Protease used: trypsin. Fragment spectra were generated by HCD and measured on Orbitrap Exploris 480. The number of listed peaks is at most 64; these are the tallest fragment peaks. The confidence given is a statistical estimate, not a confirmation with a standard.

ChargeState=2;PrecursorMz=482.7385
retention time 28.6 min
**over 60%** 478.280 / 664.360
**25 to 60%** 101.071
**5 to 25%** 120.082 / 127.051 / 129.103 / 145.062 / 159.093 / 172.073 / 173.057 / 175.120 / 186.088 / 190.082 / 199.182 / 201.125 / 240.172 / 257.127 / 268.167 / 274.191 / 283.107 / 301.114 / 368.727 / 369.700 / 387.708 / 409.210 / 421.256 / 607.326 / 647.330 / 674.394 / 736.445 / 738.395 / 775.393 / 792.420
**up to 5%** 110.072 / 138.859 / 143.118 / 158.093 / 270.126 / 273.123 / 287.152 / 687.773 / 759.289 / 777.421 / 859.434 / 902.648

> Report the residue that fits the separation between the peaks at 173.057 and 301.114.
Observed 128.057, residue mass 128.059, matched to glutamine (Q).

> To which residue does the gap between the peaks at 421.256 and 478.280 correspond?
The residue mass of glycine (G) is 57.021, which matches the gap of 57.024.

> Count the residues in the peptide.
Its length is 8 residues.

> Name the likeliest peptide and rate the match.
{"DGQWGFVR": "near certain"}

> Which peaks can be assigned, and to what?
175.12 = y(1); 274.19 = y(2); 421.26 = y(3); 478.28 = y(4); 664.36 = y(5); 792.42 = y(6); 173.06 = b(2); 301.11 = b(3); 158.09 = y(1)-NH3; 647.33 = y(5)-NH3; 775.39 = y(6)-NH3; 283.11 = b(3)-H2O; 145.06 = a(2); 273.12 = a(3); 186.09 = int GQ; 101.07 = immonium Q; 120.08 = immonium F; 159.09 = immonium W

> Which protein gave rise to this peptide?
DUF547 domain-containing protein (C3Y92_11130, A0A4P6HKI6, Solidesulfovibrio carbinolicus), residues 209 to 216.